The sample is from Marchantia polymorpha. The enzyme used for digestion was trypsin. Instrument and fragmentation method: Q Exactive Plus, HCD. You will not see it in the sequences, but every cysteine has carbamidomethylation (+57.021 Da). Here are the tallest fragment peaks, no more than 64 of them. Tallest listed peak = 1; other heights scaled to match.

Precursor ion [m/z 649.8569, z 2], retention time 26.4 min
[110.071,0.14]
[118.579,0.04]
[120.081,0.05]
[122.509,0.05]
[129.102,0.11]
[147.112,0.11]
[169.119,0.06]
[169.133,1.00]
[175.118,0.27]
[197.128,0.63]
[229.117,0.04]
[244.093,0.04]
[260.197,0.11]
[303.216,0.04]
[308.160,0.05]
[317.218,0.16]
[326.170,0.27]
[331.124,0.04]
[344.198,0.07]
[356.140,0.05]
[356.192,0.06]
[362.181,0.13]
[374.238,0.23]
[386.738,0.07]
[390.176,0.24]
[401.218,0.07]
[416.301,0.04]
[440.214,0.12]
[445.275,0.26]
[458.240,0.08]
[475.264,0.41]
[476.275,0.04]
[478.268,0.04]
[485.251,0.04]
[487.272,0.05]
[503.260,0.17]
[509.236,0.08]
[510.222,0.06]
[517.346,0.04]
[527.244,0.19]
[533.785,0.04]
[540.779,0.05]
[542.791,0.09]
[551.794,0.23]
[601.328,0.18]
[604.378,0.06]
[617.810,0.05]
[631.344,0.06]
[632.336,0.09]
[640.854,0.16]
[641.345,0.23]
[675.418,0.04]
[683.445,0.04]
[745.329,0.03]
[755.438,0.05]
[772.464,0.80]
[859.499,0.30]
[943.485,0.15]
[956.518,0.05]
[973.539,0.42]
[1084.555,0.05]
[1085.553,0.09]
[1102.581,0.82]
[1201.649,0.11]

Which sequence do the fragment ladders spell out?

The precursor, m/z 649.8569 with charge state 2+, has neutral mass 1297.699 Da.

From a start of water plus a proton (19.018), the y ions read from the C-terminal end:
y1 175.118: +156.100 = R
y2 303.216: +128.098 = K
y3 416.301: +113.085 = L/I
y4 517.346: +101.045 = T
y5 604.378: +87.032 = S
y6 675.418: +71.040 = A
y7 772.464: +97.046 = P
y8 859.499: +87.035 = S
y9 973.539: +114.040 = N
y10 1102.581: +129.042 = E
y11 1201.649: +99.068 = V
Subtracting the last y ion from MH+: 97.06 = P

Series: b; read from: N-terminus; start: a proton (1.007):
b2 197.128: +196.121 = a gap consistent with P + V
b3 326.170: +129.042 = E
b4 440.214: +114.044 = N
b5 527.244: +87.030 = S

Record: peptide PVENSPASTLKR, matched; mass 1297.699 Da, calculated. The ladders do not distinguish L from I.

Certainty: 99%
Peak identities: 169.133 = a2, 175.118 = y1, 197.128 = b2, 229.117 = internal VE, 244.093 = internal EN, 303.216 = y2, 308.160 = b3-H2O, 326.170 = b3, 331.124 = internal ENS, 386.738 = y7++, 416.301 = y3, 440.214 = b4, 478.268 = y9-H2O++, 487.272 = y9++, 509.236 = b5-H2O, 510.222 = b5-NH3, 517.346 = y4, 527.244 = b5, 542.791 = y10-H2O++, 551.794 = y10++, 601.328 = y11++, 604.378 = y5, 640.854 = parent-H2O++, 641.345 = parent-NH3++, 675.418 = y6, 755.438 = y7-NH3, 772.464 = y7, 859.499 = y8, 956.518 = y9-NH3, 973.539 = y9, 1085.553 = y10-NH3, 1102.581 = y10, 1201.649 = y11